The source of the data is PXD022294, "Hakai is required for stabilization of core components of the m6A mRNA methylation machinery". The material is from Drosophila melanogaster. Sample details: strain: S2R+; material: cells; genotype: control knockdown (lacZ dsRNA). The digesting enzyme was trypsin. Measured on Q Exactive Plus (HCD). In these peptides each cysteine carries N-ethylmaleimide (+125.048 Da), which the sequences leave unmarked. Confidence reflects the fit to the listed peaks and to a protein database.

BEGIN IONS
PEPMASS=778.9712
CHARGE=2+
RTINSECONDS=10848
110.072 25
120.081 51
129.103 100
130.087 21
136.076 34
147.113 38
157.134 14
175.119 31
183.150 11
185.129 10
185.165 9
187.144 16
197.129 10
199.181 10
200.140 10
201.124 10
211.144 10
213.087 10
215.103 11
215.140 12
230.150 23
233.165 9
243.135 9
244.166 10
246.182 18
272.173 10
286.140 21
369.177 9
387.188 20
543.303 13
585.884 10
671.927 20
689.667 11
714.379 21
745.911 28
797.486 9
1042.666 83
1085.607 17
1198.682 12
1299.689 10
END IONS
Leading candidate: VDATKPNLFVILVK
ID confidence: 0.99
Modifications: none; Elemental formula: C74H125N17O19; Cleavages seen: 8 of 13; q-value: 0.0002; Neutral mass: 1555.928 Da; Stretches of unproven order: V1-D2, P6-V10
Fragment matches:
129.103  y1-H2O
1042.666  y9
120.081  F immonium
147.113  y1
230.150  int TK
130.087  y1-NH3
286.140  b3
671.927  y12²⁺
387.188  b4
246.182  y2
1085.607  b10
543.303  b10²⁺
1198.682  b11
215.103  b2
585.884  y10²⁺
369.177  b4-H2O